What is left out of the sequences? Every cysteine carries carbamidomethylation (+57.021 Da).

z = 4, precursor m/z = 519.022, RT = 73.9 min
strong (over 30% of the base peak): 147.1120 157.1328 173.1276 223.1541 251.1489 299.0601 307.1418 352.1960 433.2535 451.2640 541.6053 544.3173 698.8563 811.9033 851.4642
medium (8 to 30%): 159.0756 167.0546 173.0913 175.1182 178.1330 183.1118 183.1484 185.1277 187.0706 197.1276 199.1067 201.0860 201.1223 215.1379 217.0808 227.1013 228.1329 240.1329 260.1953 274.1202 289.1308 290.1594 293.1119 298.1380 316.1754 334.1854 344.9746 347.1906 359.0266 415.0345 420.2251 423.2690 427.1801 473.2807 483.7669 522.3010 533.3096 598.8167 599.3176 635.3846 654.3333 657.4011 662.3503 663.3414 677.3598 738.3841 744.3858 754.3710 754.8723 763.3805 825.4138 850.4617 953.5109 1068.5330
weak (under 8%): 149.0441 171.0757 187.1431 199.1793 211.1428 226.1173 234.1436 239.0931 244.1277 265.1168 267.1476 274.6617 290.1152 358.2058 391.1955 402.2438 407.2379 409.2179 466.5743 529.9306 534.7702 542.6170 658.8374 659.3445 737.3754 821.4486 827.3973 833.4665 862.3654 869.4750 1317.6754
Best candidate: HLTVPEAEKDKYELLCK
Confidence: 0.99
Next best: none found
Modifications: only the fixed ones
Molecular formula: C92H149N23O29S
Cleavages seen: 15 of 16
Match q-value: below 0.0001
Neutral mass: 2072.059 Da
Peaks accounted for: 147.1120 (y1), 307.1418 (y2), 420.2251 (y3), 533.3096 (y4), 662.3503 (y5), 825.4138 (y6), 953.5109 (y7), 1068.5330 (y8), 534.7702 (y8^2+), 598.8167 (y9^2+), 663.3414 (y10^2+), 698.8563 (y11^2+), 763.3805 (y12^2+), 811.9033 (y13^2+), 541.6053 (y13^3+), 251.1489 (b2), 352.1960 (b3), 451.2640 (b4), 274.6617 (b5^2+), 677.3598 (b6), 289.1308 (y2-H2O), 290.1152 (y2-NH3), 654.3333 (y10-H2O^2+), 754.3710 (y12-H2O^2+), 334.1854 (b3-H2O), 433.2535 (b4-H2O), 659.3445 (b6-H2O), 223.1541 (a2), 423.2690 (a4), 173.0913 (int. EA-CO), 173.1276 (int. TV-CO), 183.1118 (int. TV-H2O), 187.1431 (int. LT-CO), 197.1276 (int. VP), 199.1067 (int. PE-CO), 201.0860 (int. EA), 201.1223 (int. TV), 215.1379 (int. LT), 227.1013 (int. PE), 244.1277 (int. KD), 265.1168 (int. YE-CO), 274.1202 (int. LC), 293.1119 (int. YE), 298.1380 (int. PEA), 427.1801 (int. PEAE), 599.3176 (y9^2+ iso1), 754.8723 (y12-H2O^2+ iso1)

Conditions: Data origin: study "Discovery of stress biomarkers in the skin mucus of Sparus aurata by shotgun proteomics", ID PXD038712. Taxon: Sparus aurata. The sample: material: skin mucus; treatment: hypoxia. Peptides were generated by digestion with trypsin. MS instrument: Q Exactive.